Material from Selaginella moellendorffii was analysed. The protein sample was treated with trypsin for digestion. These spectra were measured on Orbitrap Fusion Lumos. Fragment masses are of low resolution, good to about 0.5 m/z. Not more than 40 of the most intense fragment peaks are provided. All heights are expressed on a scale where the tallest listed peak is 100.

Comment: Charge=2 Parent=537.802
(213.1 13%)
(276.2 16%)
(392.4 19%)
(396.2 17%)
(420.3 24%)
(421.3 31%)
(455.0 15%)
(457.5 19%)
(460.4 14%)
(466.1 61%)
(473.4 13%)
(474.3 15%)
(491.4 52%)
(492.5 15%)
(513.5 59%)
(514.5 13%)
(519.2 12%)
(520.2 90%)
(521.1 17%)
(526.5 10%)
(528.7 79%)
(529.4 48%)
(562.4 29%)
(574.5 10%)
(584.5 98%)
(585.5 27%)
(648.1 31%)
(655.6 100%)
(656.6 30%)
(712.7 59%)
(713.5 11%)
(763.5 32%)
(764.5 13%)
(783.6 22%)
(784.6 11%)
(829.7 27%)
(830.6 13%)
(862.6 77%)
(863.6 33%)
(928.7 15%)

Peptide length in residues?
Residues: 11.

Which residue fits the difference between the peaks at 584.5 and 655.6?
The gap equals 71.1 and corresponds to alanine (A), which has a residue mass of 71.0.

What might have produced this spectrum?
GSFQAAPAVVK, secure, 99%

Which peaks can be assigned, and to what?
392.4 (y8++ or a4), 420.3 (b4), 466.1 (y9++), 473.4 (b5-H2O), 474.3 (b5-NH3), 491.4 (b5), 492.5 (b5 13C), 513.5 (y5), 514.5 (y5 13C), 528.7 (parent-H2O++), 562.4 (b6), 584.5 (y6), 585.5 (y6 13C), 655.6 (y7), 656.6 (y7 13C), 783.6 (y8), 784.6 (y8 13C), 829.7 (b9), 830.6 (b9 13C), 928.7 (b10)

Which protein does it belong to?
Translocon-associated protein subunit beta (SELMODRAFT_138003, D8TEG7), residues 108 to 118 (other genes whose proteins hold it: 1).

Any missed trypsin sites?
The peptide contains none.

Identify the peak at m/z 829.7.
That peak, m/z 829.7, is b9: the first 9 residues (GSFQAAPAV), charge 1+.